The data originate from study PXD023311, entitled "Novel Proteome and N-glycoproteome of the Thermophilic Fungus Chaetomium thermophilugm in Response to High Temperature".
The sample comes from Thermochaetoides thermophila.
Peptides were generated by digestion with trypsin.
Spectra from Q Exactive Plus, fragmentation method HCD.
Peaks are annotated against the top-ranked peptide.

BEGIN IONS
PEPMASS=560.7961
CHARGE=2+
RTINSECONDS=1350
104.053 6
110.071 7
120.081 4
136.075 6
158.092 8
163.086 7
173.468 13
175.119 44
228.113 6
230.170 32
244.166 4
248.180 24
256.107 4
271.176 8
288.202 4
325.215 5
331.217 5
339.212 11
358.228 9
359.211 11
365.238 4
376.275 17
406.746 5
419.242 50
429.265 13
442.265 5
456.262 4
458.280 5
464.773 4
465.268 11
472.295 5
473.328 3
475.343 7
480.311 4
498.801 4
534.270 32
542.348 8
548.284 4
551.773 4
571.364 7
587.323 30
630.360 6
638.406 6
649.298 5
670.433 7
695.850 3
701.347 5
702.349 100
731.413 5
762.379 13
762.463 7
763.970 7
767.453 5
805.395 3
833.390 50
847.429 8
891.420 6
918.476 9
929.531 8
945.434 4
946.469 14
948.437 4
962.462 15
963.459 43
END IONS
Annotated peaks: 175.12: y1 +R; 288.20: y2 +L; 419.24: y3 +M; 534.27: y4 +D; 649.30: y5 +D; 762.38: y6 +L; 359.21: b1 +[TMT6plex]-E; 472.30: b2 +L; 587.32: b3 +D; 702.35: b4 +D; 833.39: b5 +M; 946.47: b6 +L; 158.09: y1-NH3; 271.18: y2-NH3; 331.22: a1; 805.40: a5; 918.48: a6; 104.05: M immonium; 230.17: tag ion
Likeliest peptide: [TMT6plex]-ELDDMLR
Confidence: 99%
Other possibilities: none close
Modifications: a TMT 6/10/11-plex tag on the N-terminus; Elemental formula: C44[13C]4H82N11[15N]O16S; Monoisotopic mass: 1119.5797 Da; Backbone bonds with an ion: 6 of 6; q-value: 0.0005; Organism: Chaetomium thermophilum; Observed mass: 1119.578 Da; Order taken from the database: none